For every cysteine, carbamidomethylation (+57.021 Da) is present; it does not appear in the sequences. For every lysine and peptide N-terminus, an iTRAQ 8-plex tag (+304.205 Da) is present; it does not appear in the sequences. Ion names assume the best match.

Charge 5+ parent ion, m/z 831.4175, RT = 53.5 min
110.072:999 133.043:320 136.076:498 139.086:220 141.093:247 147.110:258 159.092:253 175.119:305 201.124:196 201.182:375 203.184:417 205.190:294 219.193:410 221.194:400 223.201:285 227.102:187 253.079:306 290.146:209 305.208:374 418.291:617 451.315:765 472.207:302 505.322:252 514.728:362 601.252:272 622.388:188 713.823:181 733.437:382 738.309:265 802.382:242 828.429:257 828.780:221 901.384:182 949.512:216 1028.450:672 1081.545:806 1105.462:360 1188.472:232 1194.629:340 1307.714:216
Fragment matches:
  175.119 y1
  472.207 y3
  601.252 y4
  738.309 y5
  901.384 y6
  1105.462 y8
  713.823 y11++
  418.291 b1
  505.322 b2
  733.437 b4
  949.512 b6
  828.429 b17+++
  110.072 Imm-H
  133.043 Imm-C(cam)
  136.076 Imm-Y
Likeliest peptide: LSLDTN[Deamidated]GCIYKGTAIHELMHAIGFYHEHCR (good, 85%) or anything else (speculative, 15%)
Modified residues: deamidation on N6; Theoretical neutral mass: 4152.0593 Da; Mass error: -2.0 ppm; Matched intensity: 39%; Backbone bonds with an ion: 12 of 29; Taxon: Penaeus vannamei; Order not fixed by the main ion series: L3-D4, T5-N6, G7-E17, L18-M19, H20-I22, G23-F24, H28-C29

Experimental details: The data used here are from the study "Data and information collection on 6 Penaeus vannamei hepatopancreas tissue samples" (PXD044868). Species of origin: Penaeus vannamei. Recorded for this sample: material: hepatopancreas; treatment: white spot syndrome virus infection; time: 12 h post infection. Protease: trypsin. The experiment used Q Exactive HF as its mass spectrometer.